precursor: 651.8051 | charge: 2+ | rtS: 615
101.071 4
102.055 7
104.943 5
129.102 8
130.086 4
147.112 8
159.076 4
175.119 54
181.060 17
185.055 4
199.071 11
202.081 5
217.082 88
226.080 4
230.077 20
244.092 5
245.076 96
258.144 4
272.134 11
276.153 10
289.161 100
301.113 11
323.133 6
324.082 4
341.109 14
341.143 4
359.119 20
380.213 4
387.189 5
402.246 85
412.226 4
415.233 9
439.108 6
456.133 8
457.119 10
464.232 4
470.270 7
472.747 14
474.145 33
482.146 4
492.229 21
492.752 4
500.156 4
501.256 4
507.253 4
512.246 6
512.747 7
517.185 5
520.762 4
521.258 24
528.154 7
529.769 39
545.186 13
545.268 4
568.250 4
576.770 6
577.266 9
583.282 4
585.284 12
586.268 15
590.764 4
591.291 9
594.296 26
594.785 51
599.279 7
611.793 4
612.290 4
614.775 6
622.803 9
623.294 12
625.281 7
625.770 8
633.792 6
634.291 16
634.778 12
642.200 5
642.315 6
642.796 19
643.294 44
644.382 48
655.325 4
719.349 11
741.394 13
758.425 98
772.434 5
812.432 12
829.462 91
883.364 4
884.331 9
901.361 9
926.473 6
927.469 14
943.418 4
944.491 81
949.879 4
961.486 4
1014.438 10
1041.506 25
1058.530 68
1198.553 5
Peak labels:
175.12 → y1
289.16 → y2
402.25 → y3
644.38 → y4
758.43 → y5
829.46 → y6
415.23 → y6(2+)
944.49 → y7
472.75 → y7(2+)
1058.53 → y8
529.77 → y8(2+)
594.30 → y9(2+)
245.08 → b2
359.12 → b3
474.15 → b4
545.19 → b5
901.36 → b7
1014.44 → b8
272.13 → y2-17
741.39 → y5-17
812.43 → y6-17
926.47 → y7-18
927.47 → y7-17
464.23 → y7-17(2+)
1041.51 → y8-17
520.76 → y8-18(2+)
521.26 → y8-17(2+)
585.28 → y9-18(2+)
341.11 → b3-18
456.13 → b4-18
457.12 → b4-17
528.15 → b5-17
642.20 → b6-17
884.33 → b7-17
217.08 → a2
517.19 → a5
642.80 → p-18(2+)
643.29 → p-17(2+)
202.08 → ND-28 internal
226.08 → EN-18 internal
230.08 → ND internal
244.09 → EN internal
301.11 → NDA internal
470.27 → NK[+114.0429]L internal
102.06 → Imm-E
Match: DENDANK[+114.0429]LNR
Match probability: 99%
Modified residues: a diglycine remnant of ubiquitin on K7; Chemical formula: C50H83N19O22; Mass error: -0.3 ppm; Matched intensity: 76%; Backbone bonds with an ion: 9 of 9; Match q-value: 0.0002; Residues whose order the peaks leave open: none

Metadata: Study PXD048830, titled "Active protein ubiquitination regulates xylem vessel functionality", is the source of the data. The specimen is from Arabidopsis thaliana. Conditions of this sample: material: seedling; treatment: dexamethasone (DEX); dose: 10 uM; time: 6 h; medium: Murashige and Skoog medium; extract: ubiquitin remnant (K-ε-GG) peptide immunoprecipitation. Proteins were cut into peptides with trypsin. Peptides were fragmented with HCD and the spectra were recorded on Q Exactive Plus.